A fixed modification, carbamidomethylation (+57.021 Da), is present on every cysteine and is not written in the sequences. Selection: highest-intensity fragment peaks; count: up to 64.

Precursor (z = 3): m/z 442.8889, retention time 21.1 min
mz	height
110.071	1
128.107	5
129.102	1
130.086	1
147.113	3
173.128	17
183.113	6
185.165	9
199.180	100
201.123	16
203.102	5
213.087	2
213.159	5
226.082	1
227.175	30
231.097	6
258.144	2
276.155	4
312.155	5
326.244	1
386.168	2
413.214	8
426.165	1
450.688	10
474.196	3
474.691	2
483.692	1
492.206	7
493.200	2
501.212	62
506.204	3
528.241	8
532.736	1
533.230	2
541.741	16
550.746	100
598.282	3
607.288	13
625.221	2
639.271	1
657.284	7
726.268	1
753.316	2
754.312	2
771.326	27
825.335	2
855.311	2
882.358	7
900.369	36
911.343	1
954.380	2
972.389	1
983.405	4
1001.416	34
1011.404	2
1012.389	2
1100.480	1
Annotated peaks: {"147.11": "y1+ +K", "276.16": "y2+ +E", "413.21": "y3+ +H", "528.24": "y4+ +D", "657.28": "y5+ +E", "771.33": "y6+ +N", "386.17": "y6++", "900.37": "y7+ +E", "450.69": "y7++", "1001.42": "y8+ +T", "501.21": "y8++", "1100.48": "y9+ +V", "550.75": "y9++", "607.29": "y10++ +I", "227.18": "b2+ +LI", "326.24": "b3+ +V", "129.10": "y1-H2O+", "130.09": "y1-NH3+", "258.14": "y2-H2O+", "639.27": "y5-H2O+", "753.32": "y6-H2O+", "882.36": "y7-H2O+", "983.41": "y8-H2O+", "492.21": "y8-H2O++", "541.74": "y9-H2O++", "598.28": "y10-H2O++", "199.18": "a2+", "173.13": "int. VT-CO", "183.11": "int. VT-H2O", "185.17": "int. IV-CO", "201.12": "int. VT", "203.10": "int. TE-CO", "213.09": "int. TE-H2O", "213.16": "int. IV", "231.10": "int. TE", "110.07": "H immonium"}
Matches:
  LIVTENEDHEK	99%
Modifications: none | Molecular formula: C56H91N15O22 | Theoretical neutral mass: 1325.6463 Da | Error: -1.1 ppm | Backbone bonds with an ion: 10 of 10

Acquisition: Peptide fragmentation: HCD. Origin: chemical peptide synthesis.